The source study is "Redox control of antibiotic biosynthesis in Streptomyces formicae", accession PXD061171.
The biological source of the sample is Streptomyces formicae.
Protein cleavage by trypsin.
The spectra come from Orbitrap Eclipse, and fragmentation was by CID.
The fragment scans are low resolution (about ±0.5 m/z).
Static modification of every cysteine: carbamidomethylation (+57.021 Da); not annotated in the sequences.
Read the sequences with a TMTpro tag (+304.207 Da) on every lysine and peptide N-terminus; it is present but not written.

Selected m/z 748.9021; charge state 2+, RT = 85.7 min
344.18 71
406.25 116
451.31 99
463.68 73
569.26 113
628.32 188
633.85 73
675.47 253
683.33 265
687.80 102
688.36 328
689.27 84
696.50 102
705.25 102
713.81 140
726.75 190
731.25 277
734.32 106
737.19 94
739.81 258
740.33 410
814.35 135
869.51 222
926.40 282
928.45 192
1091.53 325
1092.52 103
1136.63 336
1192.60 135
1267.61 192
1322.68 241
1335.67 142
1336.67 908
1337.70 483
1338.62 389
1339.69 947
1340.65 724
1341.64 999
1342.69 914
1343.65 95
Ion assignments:
ion	m/z
y2-NH3	344.18
b1	406.25
b5(2+)	463.68
b2	569.26
y5	628.32
b3	683.33
p-H2O(2+)	740.33
y6	814.35
b4	869.51
b5	926.40
y7	928.45
y8	1091.53
y8 isotope	1092.52
b7	1136.63
b8	1322.68
Suggested sequence: TYNWGPLWR (confident)
Modifications: only the fixed ones; Monoisotopic mass: 1495.7897 Da; Matched intensity: 27%; Backbone bonds with an ion: 7 of 8; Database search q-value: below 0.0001; Protein match: Salicylate hydroxylase (KY5_6593c, A0A291QIS9); Location: 102-110; Species: Streptomyces formicae; Order not shown by the fragments: P6-L7